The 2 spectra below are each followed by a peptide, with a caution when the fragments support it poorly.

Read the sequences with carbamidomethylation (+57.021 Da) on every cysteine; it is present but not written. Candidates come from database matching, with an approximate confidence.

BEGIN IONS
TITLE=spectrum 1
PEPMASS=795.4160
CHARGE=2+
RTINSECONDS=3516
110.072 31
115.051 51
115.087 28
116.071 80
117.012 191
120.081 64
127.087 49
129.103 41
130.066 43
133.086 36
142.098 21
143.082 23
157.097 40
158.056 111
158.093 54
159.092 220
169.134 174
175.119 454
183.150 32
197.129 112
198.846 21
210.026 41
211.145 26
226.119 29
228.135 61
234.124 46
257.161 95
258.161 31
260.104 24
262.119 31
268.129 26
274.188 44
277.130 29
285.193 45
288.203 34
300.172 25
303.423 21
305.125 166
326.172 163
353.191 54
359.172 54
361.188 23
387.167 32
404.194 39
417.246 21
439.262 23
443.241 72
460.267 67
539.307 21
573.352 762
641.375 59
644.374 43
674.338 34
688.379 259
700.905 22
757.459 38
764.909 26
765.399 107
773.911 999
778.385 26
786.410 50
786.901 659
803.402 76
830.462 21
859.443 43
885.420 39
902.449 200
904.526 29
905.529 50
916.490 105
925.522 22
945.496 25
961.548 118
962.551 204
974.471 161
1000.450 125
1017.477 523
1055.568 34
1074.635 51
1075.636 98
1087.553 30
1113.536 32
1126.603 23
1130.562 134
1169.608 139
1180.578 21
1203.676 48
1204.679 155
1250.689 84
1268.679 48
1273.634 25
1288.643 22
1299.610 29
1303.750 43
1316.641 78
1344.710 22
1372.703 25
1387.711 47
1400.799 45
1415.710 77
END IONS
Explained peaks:
175.119  y1 +R
274.188  y2 +V
460.267  y3 +W
573.352  y4 +I
688.379  y5 +D
803.402  y6 +D
916.490  y7 +I
158.056  b1 +[Carbamyl]-N
305.125  b2 +F
404.194  b3 +V
674.338  b5 +NR
902.449  b7 +ID
1017.477  b8 +D
1130.562  b9 +I
1316.641  b10 +W
1415.710  b11 +V
158.093  y1-NH3
257.161  y2-NH3
443.241  y3-NH3
1055.568  y8-NH3
1169.608  y9-NH3
1268.679  y10-NH3
387.167  b3-NH3
885.420  b7-NH3
1000.450  b8-NH3
1113.536  b9-NH3
1299.610  b10-NH3
277.130  a2
1288.643  a10
1387.711  a11
786.410  p-H2O²⁺
786.901  p-NH3²⁺
300.172  int(IW)
361.188  int(FVN)
120.081  imm. F
159.092  imm. W
Candidate: [Carbamyl]-NFVNRIDDIWVR
Confidence: probable
Intensity explained: 53%; Order taken from the database: N4-R5

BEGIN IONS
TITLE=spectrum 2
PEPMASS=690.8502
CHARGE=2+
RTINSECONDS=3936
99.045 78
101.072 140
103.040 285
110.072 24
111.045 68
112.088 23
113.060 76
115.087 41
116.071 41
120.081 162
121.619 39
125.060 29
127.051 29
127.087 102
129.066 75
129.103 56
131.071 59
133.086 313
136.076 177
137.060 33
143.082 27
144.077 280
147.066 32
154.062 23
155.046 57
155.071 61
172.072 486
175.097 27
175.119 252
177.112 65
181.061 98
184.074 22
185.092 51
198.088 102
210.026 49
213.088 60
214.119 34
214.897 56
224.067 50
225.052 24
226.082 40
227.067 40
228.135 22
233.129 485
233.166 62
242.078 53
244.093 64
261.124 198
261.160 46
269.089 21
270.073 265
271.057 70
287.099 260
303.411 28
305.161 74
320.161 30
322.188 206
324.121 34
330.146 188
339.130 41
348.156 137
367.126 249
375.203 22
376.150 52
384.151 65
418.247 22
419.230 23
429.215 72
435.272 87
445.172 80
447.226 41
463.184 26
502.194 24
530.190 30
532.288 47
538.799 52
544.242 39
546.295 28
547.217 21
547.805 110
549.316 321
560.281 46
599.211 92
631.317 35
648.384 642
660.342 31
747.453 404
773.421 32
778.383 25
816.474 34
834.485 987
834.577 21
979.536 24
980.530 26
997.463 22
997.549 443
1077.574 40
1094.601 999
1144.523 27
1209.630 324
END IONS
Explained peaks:
175.119  y1 +R
322.188  y2 +F
435.272  y3 +I
549.316  y4 +N
648.384  y5 +V
747.453  y6 +V
834.485  y7 +S
997.549  y8 +Y
1094.601  y9 +P
547.805  y9²⁺
1209.630  y10 +D
172.072  b1 +[Carbamyl]-Q
287.099  b2 +D
384.151  b3 +P
547.217  b4 +Y
305.161  y2-NH3
418.247  y3-NH3
532.288  y4-NH3
816.474  y7-H2O
979.536  y8-H2O
980.530  y8-NH3
1077.574  y9-NH3
538.799  y9-H2O²⁺
269.089  b2-H2O
270.073  b2-NH3
367.126  b3-NH3
530.190  b4-NH3
144.077  a1
185.092  int(DP-CO)
213.088  int(DP)
214.119  int(VN)
228.135  int(NI)
233.129  int(PY-CO)
233.166  int(IF-CO)
261.124  int(PY)
261.160  int(IF)
330.146  int(PYS-H2O)
348.156  int(PYS)
375.203  int(NIF)
376.150  int(DPY)
447.226  int(PYSV)
463.184  int(DPYS)
546.295  int(PYSVV)
660.342  int(PYSVVN)
101.072  imm. Q
112.088  imm. R-NH3
120.081  imm. F
136.076  imm. Y
Candidate: [Carbamyl]-QDPYSVVNIFR
Confidence: uncertain

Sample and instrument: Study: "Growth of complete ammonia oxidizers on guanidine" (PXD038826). Organism: Candidatus Nitrospira inopinata. The proteins had been digested by trypsin. Fragment spectra were generated by HCD and measured on Q Exactive HF.